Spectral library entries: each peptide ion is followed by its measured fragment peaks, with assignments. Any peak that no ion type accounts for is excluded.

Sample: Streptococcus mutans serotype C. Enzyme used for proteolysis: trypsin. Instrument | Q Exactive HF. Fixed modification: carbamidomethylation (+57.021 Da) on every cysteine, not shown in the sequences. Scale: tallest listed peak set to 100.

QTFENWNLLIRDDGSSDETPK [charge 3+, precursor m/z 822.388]
mz:244.165, intensity:100, id:y2;
mz:226.155, intensity:27, id:y2-H2O;
mz:980.471, intensity:17, id:y17²⁺;
mz:212.102, intensity:16, id:b2-H2O;
mz:474.260, intensity:16, id:y4;
mz:987.451, intensity:14, id:b17-H2O²⁺;
mz:923.445, intensity:14, id:y16²⁺;
mz:230.115, intensity:14, id:b2;
mz:830.410, intensity:13, id:y15²⁺;
mz:773.397, intensity:13, id:y14²⁺;
mz:1119.019, intensity:13, id:y19²⁺ M+1;
mz:820.366, intensity:13, id:y8;
mz:345.212, intensity:13, id:y3;
mz:816.719, intensity:12, id:parent-NH3³⁺;
mz:456.244, intensity:12, id:y4-H2O;
mz:1052.465, intensity:10, id:b18-NH3²⁺;
mz:202.118, intensity:10, id:a2;
mz:716.843, intensity:10, id:y13²⁺;
mz:1044.984, intensity:9, id:y18²⁺;
mz:1036.475, intensity:9, id:y18-NH3²⁺;
mz:1118.518, intensity:9, id:y19²⁺;
mz:603.765, intensity:8, id:y11²⁺;
mz:816.388, intensity:7, id:parent-H2O³⁺;
mz:213.087, intensity:7, id:b2-NH3;
mz:488.210, intensity:5, id:b4-H2O
Confidence: high, 99%

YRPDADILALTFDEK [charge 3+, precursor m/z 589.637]
mz:718.315, intensity:100, id:b6;
mz:831.398, intensity:55, id:b7;
mz:823.419, intensity:31, id:y7;
mz:229.118, intensity:31, id:internal-DI;
mz:639.298, intensity:28, id:y5;
mz:752.382, intensity:26, id:y6;
mz:201.123, intensity:21, id:internal-DI-CO;
mz:1015.522, intensity:15, id:b9;
mz:538.250, intensity:15, id:y4;
mz:276.155, intensity:15, id:y2;
mz:258.145, intensity:15, id:y2-H2O;
mz:532.251, intensity:14, id:b4;
mz:944.479, intensity:14, id:b8;
mz:157.133, intensity:14, id:internal-LA-CO;
mz:136.076, intensity:13, id:Imm-Y;
mz:129.102, intensity:13, id:y1-H2O;
mz:391.181, intensity:12, id:y3;
mz:300.155, intensity:11, id:internal-ADI;
mz:364.149, intensity:10, id:internal-TFD;
mz:303.144, intensity:7, id:b2-NH3;
mz:147.112, intensity:7, id:y1;
mz:185.128, intensity:7, id:internal-LA;
mz:320.171, intensity:5, id:b2;
mz:916.485, intensity:5, id:a8;
mz:805.408, intensity:5, id:y7-H2O;
mz:130.086, intensity:5, id:y1-NH3;
mz:603.289, intensity:5, id:b5;
mz:221.129, intensity:4, id:internal-TF-CO;
mz:263.103, intensity:4, id:internal-FD;
mz:215.139, intensity:4, id:internal-LT;
mz:987.518, intensity:4, id:a9;
mz:472.747, intensity:4, id:b8²⁺;
mz:416.203, intensity:3, id:b7²⁺;
mz:187.072, intensity:3, id:internal-DA;
mz:249.124, intensity:3, id:internal-TF;
mz:621.291, intensity:3, id:y5-H2O
Confidence: high, 99%